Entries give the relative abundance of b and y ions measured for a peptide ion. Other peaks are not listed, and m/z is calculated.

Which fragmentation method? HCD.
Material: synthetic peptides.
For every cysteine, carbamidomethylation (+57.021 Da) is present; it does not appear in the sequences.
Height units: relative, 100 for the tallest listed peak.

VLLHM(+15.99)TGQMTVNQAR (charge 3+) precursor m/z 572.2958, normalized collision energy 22
175.119 | 12% y1
213.160 | 19% b2
246.156 | 7% y2
294.167 | 7% y5^2
344.690 | 20% y6^2
374.215 | 6% y3
410.211 | 12% y7^2
448.737 | 55% b8^2
488.258 | 100% y4
514.257 | 22% b9^2
553.275 | 3% y10^2
564.781 | 41% b10^2
587.326 | 81% y5
614.315 | 4% b11^2
688.374 | 99% y6
695.322 | 5% y12^2
751.864 | 35% y13^2
768.407 | 14% b7
819.414 | 55% y7
896.466 | 57% b8
1027.506 | 17% b9

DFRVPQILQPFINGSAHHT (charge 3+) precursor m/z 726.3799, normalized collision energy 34
120.066 | 17% y1
257.124 | 27% y2
263.103 | 6% b2
308.166 | 8% b5^2
362.162 | 2% y7^2
372.195 | 58% b6^2
394.183 | 20% y3
418.704 | 4% y8^2
419.204 | 15% b3
428.737 | 45% b7^2
465.220 | 9% y4
485.279 | 20% b8^2
518.272 | 23% b4
540.765 | 39% y10^2
549.309 | 11% b9^2
552.253 | 7% y5
597.835 | 6% b10^2
609.274 | 28% y6
723.317 | 43% y7
743.383 | 100% b6
836.401 | 27% y8
856.468 | 100% b7
969.552 | 50% b8
983.469 | 12% y9
1080.522 | 78% y10
1097.610 | 50% b9

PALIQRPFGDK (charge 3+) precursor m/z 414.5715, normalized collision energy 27
147.113 | 13% y1
169.097 | 32% b2
262.140 | 3% y2
282.145 | 1% y5^2
282.181 | 12% b3
319.161 | 4% y3
340.216 | 4% b6^2
360.195 | 1% y6^2
388.742 | 1% b7^2
395.265 | 2% b4
424.225 | 13% y7^2
462.277 | 1% b8^2
466.230 | 1% y4
480.767 | 38% y8^2
490.787 | 1% b9^2
523.324 | 1% b5
537.309 | 83% y9^2
548.301 | 9% b10^2
563.282 | 8% y5
572.827 | 100% y10^2
679.425 | 1% b6
719.383 | 5% y6
847.442 | 11% y7
960.526 | 7% y8

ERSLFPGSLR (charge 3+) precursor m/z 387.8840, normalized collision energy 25
175.119 | 5% y1
187.095 | 1% b3^2
188.121 | 1% y3^2
243.637 | 1% b4^2
265.158 | 91% y5^2
286.151 | 1% b2
288.203 | 2% y2
317.171 | 1% b5^2
338.692 | 2% y6^2
365.698 | 1% b6^2
373.183 | 6% b3
375.235 | 8% y3
432.257 | 45% y4
486.267 | 73% b4
516.801 | 1% y9^2
529.309 | 100% y5
633.336 | 50% b5
676.378 | 1% y6
787.410 | 1% b7

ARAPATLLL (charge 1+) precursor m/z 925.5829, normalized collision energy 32
228.146 | 68% b2
245.186 | 16% y2
299.183 | 100% b3
467.272 | 16% b5
568.320 | 12% b6
627.408 | 58% y6
681.404 | 48% b7
698.445 | 32% y7
794.488 | 81% b8